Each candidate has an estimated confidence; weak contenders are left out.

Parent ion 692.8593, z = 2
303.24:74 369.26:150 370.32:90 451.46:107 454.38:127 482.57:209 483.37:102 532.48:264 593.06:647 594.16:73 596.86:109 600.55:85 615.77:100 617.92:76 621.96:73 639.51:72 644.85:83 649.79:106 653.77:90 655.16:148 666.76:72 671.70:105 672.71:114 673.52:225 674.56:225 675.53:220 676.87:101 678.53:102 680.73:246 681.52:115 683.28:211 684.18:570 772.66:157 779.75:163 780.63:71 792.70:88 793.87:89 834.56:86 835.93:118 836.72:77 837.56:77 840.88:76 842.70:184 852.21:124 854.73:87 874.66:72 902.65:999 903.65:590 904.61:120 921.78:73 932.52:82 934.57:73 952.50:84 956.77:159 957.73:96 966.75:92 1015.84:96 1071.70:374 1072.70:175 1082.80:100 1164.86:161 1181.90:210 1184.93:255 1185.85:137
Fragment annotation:
y3+: 303.24
y5+: 532.48
y7+: 842.70
y8+: 956.77
y9+: 1071.70
y10+: 1184.93
y10++: 593.06
y11++: 649.79
b9+: 1082.80
b10+: 1181.90
y6-NH3+: 678.53
b6-H2O+: 672.71
b6-NH3+: 673.52
b10-NH3+: 1164.86
p-H2O++: 684.18
y8+ isotope: 957.73
y9+ isotope: 1072.70
y10+ isotope: 1185.85
Peptide call: SLLDNFYTQVGK (high, 99%)
Modified residues: none
Theoretical neutral mass: 1383.7034 Da
Bonds covered: 8 of 11
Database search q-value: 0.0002
Taxon: Selaginella moellendorffii

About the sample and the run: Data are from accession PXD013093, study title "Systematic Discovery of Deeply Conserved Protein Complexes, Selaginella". Organism(s): Selaginella moellendorffii. Sample details: run type: fraction series; material: green tissue; extract: native protein extract, size exclusion chromatography; fraction: SEC fraction 12. Protease for the digest: trypsin. Instrument of acquisition: Orbitrap Fusion Lumos. Fragment masses are of low resolution, good to about 0.5 m/z.